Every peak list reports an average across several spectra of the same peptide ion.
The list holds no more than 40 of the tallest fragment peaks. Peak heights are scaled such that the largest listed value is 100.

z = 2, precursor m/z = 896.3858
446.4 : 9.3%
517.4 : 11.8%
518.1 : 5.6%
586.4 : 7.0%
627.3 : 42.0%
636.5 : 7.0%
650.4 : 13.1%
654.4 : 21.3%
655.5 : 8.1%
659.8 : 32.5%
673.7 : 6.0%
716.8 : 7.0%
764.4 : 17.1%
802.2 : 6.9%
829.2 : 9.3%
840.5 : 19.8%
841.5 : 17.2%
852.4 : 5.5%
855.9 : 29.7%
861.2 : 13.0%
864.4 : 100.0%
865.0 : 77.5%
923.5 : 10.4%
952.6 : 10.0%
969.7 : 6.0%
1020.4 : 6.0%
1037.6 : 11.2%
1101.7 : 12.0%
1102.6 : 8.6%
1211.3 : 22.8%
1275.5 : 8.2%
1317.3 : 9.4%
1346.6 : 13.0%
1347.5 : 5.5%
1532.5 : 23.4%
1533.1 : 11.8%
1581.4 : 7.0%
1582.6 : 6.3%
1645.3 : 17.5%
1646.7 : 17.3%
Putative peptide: Q(-17.03)TFDSENM(+15.99)GEHAWLK
How sure: 99%
Explained intensity: 27% | Bond coverage: 7 of 14
Annotated peaks:
446.4 : 9.3% (y3)
517.4 : 11.8% (y4)
518.1 : 5.6% (?)
586.4 : 7.0% (?)
627.3 : 42.0% (?)
636.5 : 7.0% (y5-18)
650.4 : 13.1% (y11-18^2)
654.4 : 21.3% (y5)
655.5 : 8.1% (y5 isotope)
659.8 : 32.5% (?)
673.7 : 6.0% (?)
716.8 : 7.0% (y12^2)
764.4 : 17.1% (?)
802.2 : 6.9% (?)
829.2 : 9.3% (?)
840.5 : 19.8% (y7)
841.5 : 17.2% (?)
852.4 : 5.5% (?)
855.9 : 29.7% (?)
861.2 : 13.0% (?)
864.4 : 100.0% (?)
865.0 : 77.5% (?)
923.5 : 10.4% (?)
952.6 : 10.0% (b8)
969.7 : 6.0% (y8-18)
1020.4 : 6.0% (?)
1037.6 : 11.2% (?)
1101.7 : 12.0% (y9)
1102.6 : 8.6% (y9 isotope)
1211.3 : 22.8% (?)
1275.5 : 8.2% (b11)
1317.3 : 9.4% (?)
1346.6 : 13.0% (b12)
1347.5 : 5.5% (b12 isotope)
1532.5 : 23.4% (b13)
1533.1 : 11.8% (?)
1581.4 : 7.0% (?)
1582.6 : 6.3% (?)
1645.3 : 17.5% (?)
1646.7 : 17.3% (?)

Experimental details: The sample material stems from Schizosaccharomyces pombe. Which fragmentation method? CID. Fragment masses are of low resolution, good to about 0.5 m/z.